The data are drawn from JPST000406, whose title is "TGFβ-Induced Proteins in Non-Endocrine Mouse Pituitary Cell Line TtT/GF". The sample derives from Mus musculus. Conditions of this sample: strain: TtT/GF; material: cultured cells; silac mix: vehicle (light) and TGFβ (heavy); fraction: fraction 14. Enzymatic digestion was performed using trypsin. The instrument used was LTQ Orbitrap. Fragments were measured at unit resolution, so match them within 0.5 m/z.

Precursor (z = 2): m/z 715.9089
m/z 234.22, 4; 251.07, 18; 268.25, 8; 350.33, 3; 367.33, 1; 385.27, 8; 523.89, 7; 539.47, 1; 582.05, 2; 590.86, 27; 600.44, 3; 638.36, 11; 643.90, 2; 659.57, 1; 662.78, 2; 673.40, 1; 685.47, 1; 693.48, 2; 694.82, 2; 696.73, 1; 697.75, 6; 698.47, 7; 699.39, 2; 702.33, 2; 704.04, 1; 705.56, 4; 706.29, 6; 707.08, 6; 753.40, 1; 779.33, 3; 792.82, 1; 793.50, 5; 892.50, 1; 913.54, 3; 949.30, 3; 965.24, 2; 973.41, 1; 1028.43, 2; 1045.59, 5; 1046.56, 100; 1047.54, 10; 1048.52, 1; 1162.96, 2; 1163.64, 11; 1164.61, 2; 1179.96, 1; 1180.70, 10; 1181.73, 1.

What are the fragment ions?
268.25 y_2 +SR[Label:13C(6)]; 638.36 y_6; 1046.56 y_10; 523.89 y_10++; 1180.70 y_11 +K[Label:13C(6)]; 590.86 y_11++; 251.07 b_2 +LH; 385.27 b_3 +K[Label:13C(6)]; 793.50 b_7; 892.50 b_8 +V; 1163.64 b_11 +GVD; 234.22 b_2-NH3; 707.08 precursor-H2O++; 1047.54 y_10 M+1; 1164.61 b_11 M+1; 1181.73 y_11 M+1

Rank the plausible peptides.
LHK[Label:13C(6)]PPVDVGVDSR[Label:13C(6)] (99%)

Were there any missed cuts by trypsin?
There are none.

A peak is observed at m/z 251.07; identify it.
The signal at m/z 251.07 is annotated b_2: the first 2 residues (LH), charge 1+.

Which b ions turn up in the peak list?
b2, b3, b7, b8 and b11.